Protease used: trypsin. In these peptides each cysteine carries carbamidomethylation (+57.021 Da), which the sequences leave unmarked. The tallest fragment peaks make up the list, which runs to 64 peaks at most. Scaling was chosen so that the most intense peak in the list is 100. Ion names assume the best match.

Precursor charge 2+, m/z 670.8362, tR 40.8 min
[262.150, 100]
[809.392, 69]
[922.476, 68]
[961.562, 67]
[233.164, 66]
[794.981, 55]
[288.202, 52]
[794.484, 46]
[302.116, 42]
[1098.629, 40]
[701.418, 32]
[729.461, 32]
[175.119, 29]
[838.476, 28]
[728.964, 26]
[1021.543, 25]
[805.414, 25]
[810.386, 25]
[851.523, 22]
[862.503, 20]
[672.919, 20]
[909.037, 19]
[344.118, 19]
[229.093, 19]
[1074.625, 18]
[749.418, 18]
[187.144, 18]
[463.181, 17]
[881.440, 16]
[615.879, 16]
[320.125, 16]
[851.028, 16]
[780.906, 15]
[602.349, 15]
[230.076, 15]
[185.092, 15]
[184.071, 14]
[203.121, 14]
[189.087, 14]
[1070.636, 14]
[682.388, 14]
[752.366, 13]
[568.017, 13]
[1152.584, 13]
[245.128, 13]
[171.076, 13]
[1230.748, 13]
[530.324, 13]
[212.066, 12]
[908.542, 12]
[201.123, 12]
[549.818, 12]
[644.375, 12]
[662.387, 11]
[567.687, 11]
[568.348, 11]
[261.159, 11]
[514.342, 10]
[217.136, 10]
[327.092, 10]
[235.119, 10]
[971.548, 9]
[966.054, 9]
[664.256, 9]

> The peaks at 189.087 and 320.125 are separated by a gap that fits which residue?
The gap comes to 131.038. The residue that fits is methionine (M), residue mass 131.040.

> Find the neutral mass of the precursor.
(m/z − 1.00728) × 2 = 1339.658 Da.

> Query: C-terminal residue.
Arginine (R)

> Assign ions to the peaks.
171.076 b2-18; 175.119 y1; 189.087 b2; 288.202 y2; 302.116 b3-18; 320.125 b3; 752.366 b7; 809.392 y6; 922.476 y7; 1021.543 y8; 1152.584 y9

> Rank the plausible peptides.
STMVLGYWDIR
Certainty: firm

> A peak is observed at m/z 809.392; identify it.
The peak at m/z 809.392 is y6: the last 6 residues (GYWDIR), charge 1+.

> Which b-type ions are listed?
b2, b3 and b7.

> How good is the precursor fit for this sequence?
theoretical_mz=670.8370; error=-1.2 ppm.

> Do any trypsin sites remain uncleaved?
Count: 0.